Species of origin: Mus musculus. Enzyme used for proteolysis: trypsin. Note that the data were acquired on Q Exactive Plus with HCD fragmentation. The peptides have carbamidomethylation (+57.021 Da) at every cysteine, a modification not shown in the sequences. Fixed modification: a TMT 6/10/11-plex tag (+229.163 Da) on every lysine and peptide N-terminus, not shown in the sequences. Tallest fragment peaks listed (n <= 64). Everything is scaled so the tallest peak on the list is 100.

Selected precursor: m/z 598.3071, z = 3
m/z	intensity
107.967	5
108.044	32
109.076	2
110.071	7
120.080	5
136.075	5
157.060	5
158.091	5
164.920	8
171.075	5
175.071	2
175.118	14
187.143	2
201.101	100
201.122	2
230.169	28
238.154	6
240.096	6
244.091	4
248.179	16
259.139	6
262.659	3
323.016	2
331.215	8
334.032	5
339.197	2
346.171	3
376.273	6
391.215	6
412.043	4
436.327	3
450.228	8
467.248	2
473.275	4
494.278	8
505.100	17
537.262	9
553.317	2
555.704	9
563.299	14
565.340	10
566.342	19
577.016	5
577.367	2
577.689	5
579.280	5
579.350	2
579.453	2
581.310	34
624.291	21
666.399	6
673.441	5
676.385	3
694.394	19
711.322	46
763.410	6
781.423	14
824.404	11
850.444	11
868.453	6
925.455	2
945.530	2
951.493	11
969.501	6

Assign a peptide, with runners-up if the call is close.
  TYSLSSTLSSSSSTR 0.99

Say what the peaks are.
  175.118 y1+
  450.228 y4+
  537.262 y5+
  624.291 y6+
  711.322 y7+
  824.404 y8+
  925.455 y9+
  331.215 b1+
  494.278 b2+
  581.310 b3+
  694.394 b4+
  781.423 b5+
  868.453 b6+
  969.501 b7+
  158.091 y1-NH3+
  259.139 y2-NH3+
  346.171 y3-NH3+
  563.299 b3-H2O+
  676.385 b4-H2O+
  763.410 b5-H2O+
  850.444 b6-H2O+
  951.493 b7-H2O+
  553.317 a3+
  666.399 a4+
  157.060 internal SS-H2O
  175.071 internal SS
  201.122 internal SL
  136.075 Y immonium
  230.169 tag ion